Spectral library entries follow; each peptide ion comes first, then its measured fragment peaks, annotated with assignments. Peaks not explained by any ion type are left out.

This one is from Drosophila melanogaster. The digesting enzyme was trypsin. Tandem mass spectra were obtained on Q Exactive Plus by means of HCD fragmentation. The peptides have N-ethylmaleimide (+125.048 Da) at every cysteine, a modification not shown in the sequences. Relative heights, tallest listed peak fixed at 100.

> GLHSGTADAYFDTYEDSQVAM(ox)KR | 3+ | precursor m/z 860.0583
290.161(41) = b3-H2O
308.172(80) = b3
395.204(28) = b4
418.227(23) = y7 2+
521.287(32) = y4
620.355(19) = y5
672.317(20) = y11 2+
803.355(100) = y21 3+
810.375(32) = b9
835.446(23) = y7
838.724(43) = p-CH4SO 3+
854.052(71) = p-H2O 3+
920.415(18) = y15 2+
950.473(33) = y8
973.439(37) = b10
1013.445(20) = y17 2+
1079.515(40) = y9
1092.482(45) = y19 2+
1103.999(15) = y20-CH4SO 2+
1135.998(94) = y20 2+
1235.531(16) = b12
1242.579(21) = y10
1343.627(15) = y11
1458.650(15) = y12
P(correct): 0.99

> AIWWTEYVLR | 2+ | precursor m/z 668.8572
102.056(15) = Imm-E
136.076(34) = Imm-Y
157.134(45) = a2
159.092(100) = Imm-W
175.119(21) = y1
185.128(27) = b2
288.203(10) = y2
345.172(15) = internal WW-CO
371.209(14) = b3
373.167(10) = internal WW
550.335(12) = y4
568.286(9) = y8-NH3 2+
679.379(15) = y5
780.426(63) = y6
966.506(49) = y7
1152.585(25) = y8
P(correct): 0.99

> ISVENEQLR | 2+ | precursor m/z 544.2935
86.097(100) = Imm-L/I
102.055(4) = Imm-E
159.113(8) = internal SV-CO
173.129(21) = a2
175.119(12) = y1
183.113(6) = b2-H2O
187.108(11) = internal SV
201.124(34) = b2
229.118(9) = internal VE
282.181(14) = b3-H2O
288.203(6) = y2
416.262(6) = y3
444.233(7) = y7 2+
659.347(24) = y5
788.390(34) = y6
887.458(26) = y7
974.490(31) = y8
P(correct): 0.99

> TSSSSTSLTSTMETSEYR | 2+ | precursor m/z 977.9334
171.077(5) = b2-H2O
175.119(8) = y1
189.087(9) = b2
258.109(12) = b3-H2O
338.182(15) = y2
345.141(15) = b4-H2O
432.173(11) = b5-H2O
450.183(5) = b5
467.225(5) = y3
533.222(5) = b6-H2O
554.257(13) = y4
620.251(6) = b7-H2O
655.305(19) = y5
733.337(10) = b8-H2O
751.348(6) = b8
784.346(19) = y6
834.384(7) = b9-H2O
852.392(6) = b9
915.388(26) = y7
968.924(6) = p-H2O 2+
1016.436(33) = y8
1103.468(65) = y9
1204.516(100) = y10
1317.601(33) = y11
1404.633(43) = y12
1505.681(24) = y13
1592.712(12) = y14
P(correct): 0.99